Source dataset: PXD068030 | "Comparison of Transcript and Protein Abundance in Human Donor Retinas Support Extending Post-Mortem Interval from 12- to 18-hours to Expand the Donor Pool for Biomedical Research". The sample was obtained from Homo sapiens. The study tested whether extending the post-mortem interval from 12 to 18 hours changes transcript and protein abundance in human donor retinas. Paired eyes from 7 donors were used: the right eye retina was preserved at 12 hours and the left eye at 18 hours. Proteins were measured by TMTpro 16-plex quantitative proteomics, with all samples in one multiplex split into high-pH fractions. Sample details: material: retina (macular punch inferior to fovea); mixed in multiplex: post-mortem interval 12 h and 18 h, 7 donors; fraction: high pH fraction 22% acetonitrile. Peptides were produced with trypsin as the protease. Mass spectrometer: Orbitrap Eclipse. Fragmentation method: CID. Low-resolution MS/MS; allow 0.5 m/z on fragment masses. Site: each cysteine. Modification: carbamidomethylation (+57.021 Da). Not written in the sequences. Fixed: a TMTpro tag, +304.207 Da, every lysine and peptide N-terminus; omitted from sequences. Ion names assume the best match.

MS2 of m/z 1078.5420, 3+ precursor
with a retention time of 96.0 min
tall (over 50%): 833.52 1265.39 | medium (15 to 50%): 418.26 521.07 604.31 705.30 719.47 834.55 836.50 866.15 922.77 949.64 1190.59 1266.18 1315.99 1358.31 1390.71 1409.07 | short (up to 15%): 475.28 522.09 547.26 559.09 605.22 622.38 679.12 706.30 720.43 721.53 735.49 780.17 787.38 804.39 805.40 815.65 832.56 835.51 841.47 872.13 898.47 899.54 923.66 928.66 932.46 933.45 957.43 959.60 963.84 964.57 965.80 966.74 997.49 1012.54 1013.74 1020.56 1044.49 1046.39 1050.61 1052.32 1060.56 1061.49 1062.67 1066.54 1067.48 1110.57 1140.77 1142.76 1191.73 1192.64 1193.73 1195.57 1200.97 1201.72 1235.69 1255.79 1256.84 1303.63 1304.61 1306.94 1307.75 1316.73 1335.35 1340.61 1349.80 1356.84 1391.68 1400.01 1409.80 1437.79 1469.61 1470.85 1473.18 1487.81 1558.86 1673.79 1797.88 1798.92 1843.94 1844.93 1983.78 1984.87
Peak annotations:
418.26,y4
547.26,y5
604.31,y6
605.22,y6 isotope
679.12,b10^2+
705.30,y7
706.30,y7 isotope
719.47,b4
720.43,b4 isotope
787.38,y8-NH3
804.39,y8
805.40,y8 isotope
833.52,b5
834.55,b5 isotope
866.15,b14^2+
922.77,b15^2+
932.46,y9
933.45,y9 isotope
1013.74,b17-H2O^2+
1044.49,y10-NH3
1061.49,y10
1062.67,y10 isotope
1140.77,b8
1142.76,b19-H2O^2+
1190.59,y11
1191.73,y11 isotope
1200.97,y23^2+
1255.79,b9
1256.84,b9 isotope
1265.39,b21^2+
1303.63,y12
1304.61,y12 isotope
1306.94,b22-H2O^2+
1315.99,b22^2+
1335.35,b23-H2O^2+
1356.84,b10
1390.71,y13
1391.68,y13 isotope
1409.07,b24^2+
1473.18,b26^2+
1487.81,b11
1558.86,b12
1673.79,b13
1843.94,b15
1844.93,b15 isotope
Ranking:
1) SLTLNPPLDTMADGLSLEEQVTGEGADR | 99%
Modified residues: only the fixed ones | Theoretical neutral mass: 3232.6094 Da | Matched intensity: 61% | Taxon: Homo sapiens | Measured neutral mass: 3232.604 Da | Order not fixed by the main ion series: S1-L4, P6-L8, G25-A26, D27-R28